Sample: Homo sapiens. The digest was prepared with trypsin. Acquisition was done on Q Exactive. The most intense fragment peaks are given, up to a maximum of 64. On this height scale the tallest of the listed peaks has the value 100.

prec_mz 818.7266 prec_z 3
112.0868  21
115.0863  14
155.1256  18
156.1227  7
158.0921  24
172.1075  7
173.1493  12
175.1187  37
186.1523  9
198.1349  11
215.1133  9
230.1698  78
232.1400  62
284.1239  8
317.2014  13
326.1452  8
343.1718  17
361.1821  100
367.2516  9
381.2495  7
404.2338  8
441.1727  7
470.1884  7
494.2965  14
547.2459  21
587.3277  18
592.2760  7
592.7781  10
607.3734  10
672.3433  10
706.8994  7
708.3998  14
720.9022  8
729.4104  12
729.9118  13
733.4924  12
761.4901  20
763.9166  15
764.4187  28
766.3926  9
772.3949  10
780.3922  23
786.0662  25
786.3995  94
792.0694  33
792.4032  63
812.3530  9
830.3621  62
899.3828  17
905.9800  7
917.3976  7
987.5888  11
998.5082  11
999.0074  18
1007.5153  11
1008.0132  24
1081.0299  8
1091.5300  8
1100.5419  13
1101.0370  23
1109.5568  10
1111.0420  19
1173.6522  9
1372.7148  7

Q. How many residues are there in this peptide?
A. Residue count: 19.

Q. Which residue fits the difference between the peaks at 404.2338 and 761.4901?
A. Observed difference: 357.2563. Matching residue: lysine (K) with a TMT 6/10/11-plex tag. Residue mass: 357.2579.

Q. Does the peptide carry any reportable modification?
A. Yes - a TMT 6/10/11-plex tag on the N-terminus, a TMT 6/10/11-plex tag on K3 and phosphorylation on S11.

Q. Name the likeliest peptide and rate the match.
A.
  [+229.1629]-SSK[+229.1629]PEGEAGRS[+79.9663]PGEADEGR | high

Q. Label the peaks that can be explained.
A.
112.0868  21 imm. R-NH3
115.0863  14 ?
155.1256  18 ?
156.1227  7 ?
158.0921  24 y(1)-NH3
172.1075  7 ?
173.1493  12 ?
175.1187  37 y(1)
186.1523  9 ?
198.1349  11 ?
215.1133  9 y(2)-NH3
230.1698  78 intact tag
232.1400  62 y(2)
284.1239  8 internal PEG
317.2014  13 b(1)
326.1452  8 ?
343.1718  17 y(3)-H2O
361.1821  100 y(3)
367.2516  9 ?
381.2495  7 b(3) 2+
404.2338  8 b(2)
441.1727  7 ?
470.1884  7 internal PGEAD
494.2965  14 b(5) 2+
547.2459  21 y(5)
587.3277  18 b(7) 2+
592.2760  7 y(12)-H3PO4 2+
592.7781  10 y(12)-H3PO4 2+ isotope
607.3734  10 ?
672.3433  10 ?
706.8994  7 ?
708.3998  14 ?
720.9022  8 ?
729.4104  12 b(10) 2+
729.9118  13 b(10) 2+ isotope
733.4924  12 a(3)
761.4901  20 b(3)
763.9166  15 b(11)-H3PO4 2+
764.4187  28 ?
766.3926  9 ?
772.3949  10 ?
780.3922  23 ?
786.0662  25 parent-H3PO4 3+
786.3995  94 ?
792.0694  33 ?
792.4032  63 ?
812.3530  9 y(8)-H2O
830.3621  62 y(8)
899.3828  17 y(9)-H3PO4
905.9800  7 ?
917.3976  7 ?
987.5888  11 b(5)
998.5082  11 b(16)-H3PO4 2+
999.0074  18 b(16)-H3PO4 2+ isotope
1007.5153  11 ?
1008.0132  24 ?
1081.0299  8 ?
1091.5300  8 ?
1100.5419  13 ?
1101.0370  23 ?
1109.5568  10 ?
1111.0420  19 ?
1173.6522  9 b(7)
1372.7148  7 ?

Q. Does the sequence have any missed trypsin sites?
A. The chain stayed uncut after R10, which makes 1.

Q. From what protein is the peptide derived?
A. Signal-induced proliferation-associated 1-like protein 3 (SIPA1L3, O60292), residues 307 to 325.

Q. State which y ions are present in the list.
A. y1, y2, y3, y5 and y8.

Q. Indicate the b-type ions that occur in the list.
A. b1, b2, b3, b5, b7 and b10.